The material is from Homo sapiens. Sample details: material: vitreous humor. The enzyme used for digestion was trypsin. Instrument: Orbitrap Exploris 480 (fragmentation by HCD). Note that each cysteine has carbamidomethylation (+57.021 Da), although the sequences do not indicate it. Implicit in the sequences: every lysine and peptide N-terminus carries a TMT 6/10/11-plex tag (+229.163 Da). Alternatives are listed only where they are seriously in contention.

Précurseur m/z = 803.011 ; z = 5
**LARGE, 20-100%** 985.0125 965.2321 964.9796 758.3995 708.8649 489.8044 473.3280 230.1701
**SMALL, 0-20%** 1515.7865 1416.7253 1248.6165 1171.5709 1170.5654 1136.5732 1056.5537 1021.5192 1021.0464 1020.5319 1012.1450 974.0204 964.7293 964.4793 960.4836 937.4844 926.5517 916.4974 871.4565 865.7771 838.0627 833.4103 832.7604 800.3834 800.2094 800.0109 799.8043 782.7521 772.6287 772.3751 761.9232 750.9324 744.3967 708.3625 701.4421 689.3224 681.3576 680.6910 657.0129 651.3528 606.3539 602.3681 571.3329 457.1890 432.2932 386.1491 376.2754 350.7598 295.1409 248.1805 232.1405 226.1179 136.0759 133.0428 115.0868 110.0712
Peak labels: Imm-C(cam) (133.0428), Imm-Y (136.0759), internal PQ (226.1179), cleaved tag (230.1701), b2^2 (350.7598), y1 (376.2754), internal PQC (386.1491), b3^2 (432.2932), internal PQCA (457.1890), y2 (473.3280), b4^2 (489.8044), b5^2 (571.3329), y3 (602.3681), b6^2 (651.3528), y13^3 (657.0129), y14^3 (680.6910), y4 (701.4421), b7^2 (708.8649), y9^2 (750.9324), b8^2 (758.3995), y18^3 (832.7604), y19^3 (865.7771), y6 (926.5517), y13^2 (985.0125), y14^2 (1020.5319), y18^2 (1248.6165), b7 (1416.7253), b8 (1515.7865)
Top hit: KLYDYCDVPQCAAPSFDCGKPQVEPK, carrying a sodium ion in place of a proton (+21.982 Da) at an undetermined site 0.90
Protein match: Plasminogen (PLG, P00747) | Position in protein: 550-575 | Taxon: Homo sapiens | Measured neutral mass: 4010.019 Da